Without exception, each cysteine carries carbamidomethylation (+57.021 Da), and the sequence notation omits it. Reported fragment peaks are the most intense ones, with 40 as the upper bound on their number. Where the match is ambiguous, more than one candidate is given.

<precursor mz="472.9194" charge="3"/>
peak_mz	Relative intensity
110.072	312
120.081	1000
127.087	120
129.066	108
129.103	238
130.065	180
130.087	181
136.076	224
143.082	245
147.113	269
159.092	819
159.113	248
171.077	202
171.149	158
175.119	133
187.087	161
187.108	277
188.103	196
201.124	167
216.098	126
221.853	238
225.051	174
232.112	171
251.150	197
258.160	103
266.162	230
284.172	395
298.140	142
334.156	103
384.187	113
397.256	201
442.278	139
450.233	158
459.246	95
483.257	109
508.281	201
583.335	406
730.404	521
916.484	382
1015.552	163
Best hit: NTSVVWFWLHK
Probability correct: 99%
Modifications: none | Calculated monoisotopic mass: 1415.7350 Da | Mass error: +1.0 ppm | Share of listed intensity explained: 71% | Protein match: Cytochrome c oxidase subunit 5B, mitochondrial (COX5B, P10606) | Location: 97-107 | Measured neutral mass: 1415.736 Da
Assigned peaks:
110.072 → immonium H
120.081 → immonium F
129.103 → y1-H2O
130.087 → y1-NH3
147.113 → y1
159.092 → immonium W
159.113 → int(SV-CO)
187.108 → int(SV)
188.103 → a2
216.098 → b2
251.150 → int(LH)
266.162 → y2-H2O
284.172 → y2
334.156 → int(WF)
384.187 → b4-H2O
397.256 → y3
450.233 → y6-NH3^2
483.257 → b5-H2O
508.281 → y7^2
583.335 → y4
730.404 → y5
916.484 → y6
1015.552 → y7

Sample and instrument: Sample species: Homo sapiens. Conditions of this sample: material: kidney tissue; method: LC-MS/MS, Q Exactive HF. Tandem mass spectra were obtained by HCD.